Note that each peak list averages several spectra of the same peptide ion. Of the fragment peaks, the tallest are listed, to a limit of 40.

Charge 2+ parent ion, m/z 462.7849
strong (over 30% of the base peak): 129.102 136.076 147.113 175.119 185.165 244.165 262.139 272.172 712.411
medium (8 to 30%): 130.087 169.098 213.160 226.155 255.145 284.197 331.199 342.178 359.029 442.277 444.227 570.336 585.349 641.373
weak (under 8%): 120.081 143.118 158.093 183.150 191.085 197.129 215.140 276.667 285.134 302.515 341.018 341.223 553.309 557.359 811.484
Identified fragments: [(712.411, "y7"), (185.165, "a2"), (175.119, "y1"), (272.172, "y2"), (213.160, "b2"), (641.373, "y6"), (442.277, "y4"), (255.145, "y2-NH3"), (570.336, "y5"), (342.178, "internal AAQA"), (284.197, "b3"), (811.484, "y8"), (553.309, "y5-NH3"), (158.093, "y1-NH3")]
Sequence: LVAAQAVPR (confident, 99%)
PTMs: none
Theoretical neutral mass: 923.5553 Da
Matched intensity: 41%
Bond coverage: 7 of 8
Protein: Protein HemX (hemX, P09127)

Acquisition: Source species: Escherichia coli. Peptides were fragmented with HCD.